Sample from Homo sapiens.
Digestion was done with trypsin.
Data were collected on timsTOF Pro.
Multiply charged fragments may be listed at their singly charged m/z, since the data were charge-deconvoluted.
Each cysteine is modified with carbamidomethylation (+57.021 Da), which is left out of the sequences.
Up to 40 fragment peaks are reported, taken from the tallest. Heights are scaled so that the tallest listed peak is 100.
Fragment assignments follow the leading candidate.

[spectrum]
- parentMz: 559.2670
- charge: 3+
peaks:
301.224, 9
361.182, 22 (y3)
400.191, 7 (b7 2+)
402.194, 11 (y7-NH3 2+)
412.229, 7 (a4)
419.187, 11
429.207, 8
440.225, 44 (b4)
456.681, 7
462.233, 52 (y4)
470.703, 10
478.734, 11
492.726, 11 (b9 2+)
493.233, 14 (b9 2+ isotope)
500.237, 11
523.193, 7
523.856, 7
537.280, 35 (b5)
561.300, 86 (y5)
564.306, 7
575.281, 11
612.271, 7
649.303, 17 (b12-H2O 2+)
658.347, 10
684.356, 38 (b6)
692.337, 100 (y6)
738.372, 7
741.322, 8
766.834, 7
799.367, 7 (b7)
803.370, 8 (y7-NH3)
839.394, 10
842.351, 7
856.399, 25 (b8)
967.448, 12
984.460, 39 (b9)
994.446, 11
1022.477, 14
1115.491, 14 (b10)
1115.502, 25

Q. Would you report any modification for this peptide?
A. Modified: yes (deamidation on N7).

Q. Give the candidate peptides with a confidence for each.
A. {"RPGEPFN[Deamidated]GQMVTEGR": "confident"}

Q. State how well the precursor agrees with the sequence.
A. Error +0.5 ppm vs. calculated m/z 559.2667.

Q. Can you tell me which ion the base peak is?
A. The annotation at m/z 692.337 is y6, which stands for the last 6 residues (MVTEGR), charge 1+.

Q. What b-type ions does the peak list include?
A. b4, b5, b6, b7, b8, b9 and b10.

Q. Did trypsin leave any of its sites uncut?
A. No site was missed.